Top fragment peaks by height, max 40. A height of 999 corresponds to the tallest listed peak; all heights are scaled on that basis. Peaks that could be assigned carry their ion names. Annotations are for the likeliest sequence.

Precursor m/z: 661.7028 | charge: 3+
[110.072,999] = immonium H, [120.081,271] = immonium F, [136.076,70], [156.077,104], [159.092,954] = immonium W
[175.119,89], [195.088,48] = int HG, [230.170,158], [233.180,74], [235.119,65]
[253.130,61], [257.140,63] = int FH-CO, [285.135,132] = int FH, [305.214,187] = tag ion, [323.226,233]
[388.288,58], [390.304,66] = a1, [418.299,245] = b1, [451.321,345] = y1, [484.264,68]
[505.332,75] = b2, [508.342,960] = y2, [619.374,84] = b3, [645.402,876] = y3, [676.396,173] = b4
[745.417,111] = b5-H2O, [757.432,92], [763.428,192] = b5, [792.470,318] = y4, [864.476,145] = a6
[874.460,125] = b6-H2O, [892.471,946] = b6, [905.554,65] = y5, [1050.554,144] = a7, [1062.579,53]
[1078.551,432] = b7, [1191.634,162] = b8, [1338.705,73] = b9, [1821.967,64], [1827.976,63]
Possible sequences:
1. (+304.21)-LSNGSEWLFHGK(+304.21)	0.99
Calculated mass: 1982.0871 Da
Precursor mass error: -0.3 ppm
Intensity explained: 87%
Cleavages seen: 11 of 11
Species: Homo sapiens
Measured neutral mass: 1982.087 Da

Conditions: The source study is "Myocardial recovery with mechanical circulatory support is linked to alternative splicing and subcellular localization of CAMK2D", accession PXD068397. The sample derives from Homo sapiens. Protease: trypsin. The instrument was Q Exactive HF-X. The peak lists were processed by MaxQuant, which moves fragments of known charge to their 1+ m/z.